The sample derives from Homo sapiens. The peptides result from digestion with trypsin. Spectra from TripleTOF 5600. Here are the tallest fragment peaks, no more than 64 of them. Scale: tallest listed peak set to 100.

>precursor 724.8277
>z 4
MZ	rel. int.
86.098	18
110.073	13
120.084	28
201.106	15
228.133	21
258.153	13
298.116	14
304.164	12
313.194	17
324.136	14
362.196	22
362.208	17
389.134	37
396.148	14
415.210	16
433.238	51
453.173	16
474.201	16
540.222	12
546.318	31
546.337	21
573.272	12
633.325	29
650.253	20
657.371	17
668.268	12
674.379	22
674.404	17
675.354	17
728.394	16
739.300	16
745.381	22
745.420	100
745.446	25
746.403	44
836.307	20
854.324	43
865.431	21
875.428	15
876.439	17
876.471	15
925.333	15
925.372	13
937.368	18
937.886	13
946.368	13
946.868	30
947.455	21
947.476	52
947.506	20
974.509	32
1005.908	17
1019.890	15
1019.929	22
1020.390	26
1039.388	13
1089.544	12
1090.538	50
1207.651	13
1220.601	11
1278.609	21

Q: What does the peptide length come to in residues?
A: A total of 28 residues.

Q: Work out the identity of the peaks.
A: y3 362.208, y4 433.238, y5 546.318, y6 674.379, y7 745.420, y16++ 865.431, b3 396.148, b4 453.173, b7 668.268, b8 739.300, b9 854.324, b10 925.372, b11 1039.388, b19++ 946.368, b20++ 1019.929, y7-NH3 728.394, b7-H2O 650.253, b9-H2O 836.307, b19-H2O++ 937.368, immonium L/I 86.098, immonium H 110.073, b19++ M+1 946.868

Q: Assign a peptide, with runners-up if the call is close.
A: EEHGSGAADANQAEGHESNFIAQLASQK (0.99)

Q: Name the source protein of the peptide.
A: Midasin (MDN1, Q9NU22), residues 5061 to 5088.

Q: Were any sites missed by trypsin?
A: No missed cleavages.

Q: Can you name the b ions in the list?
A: b3, b4, b7, b8, b9, b10, b11, b19 and b20.